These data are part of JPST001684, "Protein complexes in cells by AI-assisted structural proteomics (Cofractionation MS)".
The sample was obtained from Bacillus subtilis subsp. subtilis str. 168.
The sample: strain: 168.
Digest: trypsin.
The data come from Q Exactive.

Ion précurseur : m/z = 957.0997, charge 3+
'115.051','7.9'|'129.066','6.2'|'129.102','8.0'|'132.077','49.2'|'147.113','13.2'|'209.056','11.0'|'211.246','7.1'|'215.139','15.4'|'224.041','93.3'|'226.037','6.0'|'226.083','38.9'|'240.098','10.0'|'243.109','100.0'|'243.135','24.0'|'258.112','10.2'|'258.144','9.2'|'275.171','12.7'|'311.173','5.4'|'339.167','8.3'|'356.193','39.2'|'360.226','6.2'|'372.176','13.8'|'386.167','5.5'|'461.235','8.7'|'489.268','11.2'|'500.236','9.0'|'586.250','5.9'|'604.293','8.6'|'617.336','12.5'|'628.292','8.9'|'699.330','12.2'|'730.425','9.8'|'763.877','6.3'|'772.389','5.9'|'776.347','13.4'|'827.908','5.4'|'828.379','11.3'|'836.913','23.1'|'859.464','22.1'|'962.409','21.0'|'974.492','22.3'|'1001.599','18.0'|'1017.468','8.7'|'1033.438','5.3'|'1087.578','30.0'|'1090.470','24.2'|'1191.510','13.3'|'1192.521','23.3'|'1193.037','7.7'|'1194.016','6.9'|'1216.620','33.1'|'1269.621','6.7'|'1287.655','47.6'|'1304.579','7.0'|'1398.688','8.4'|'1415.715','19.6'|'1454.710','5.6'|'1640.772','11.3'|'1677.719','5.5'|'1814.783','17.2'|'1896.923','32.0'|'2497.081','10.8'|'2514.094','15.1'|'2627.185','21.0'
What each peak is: 129.102 y1-H2O, 147.113 y1, 226.083 b2-NH3, 243.109 b2, 339.167 b3-NH3, 356.193 b3, 360.226 y3, 489.268 y4, 604.293 y5, 776.347 y7, 962.409 y9, 1033.438 y10, 1090.470 y11, 1191.510 y12, 1193.037 y25++, 1304.579 y13, 1677.719 y17, 1814.783 y18, 2497.081 y26-NH3, 2514.094 y26, 2627.185 y27
Sequence: NQLEGGNGSVVHSGDNLTGAGEGDDENVK
Conf.: almost certain, 99%
Mods: none
Calculated monoisotopic mass: 2868.2758 Da
Matched intensity: 36%
Bond coverage: 15 of 28
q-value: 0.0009
Neutral mass: 2868.277 Da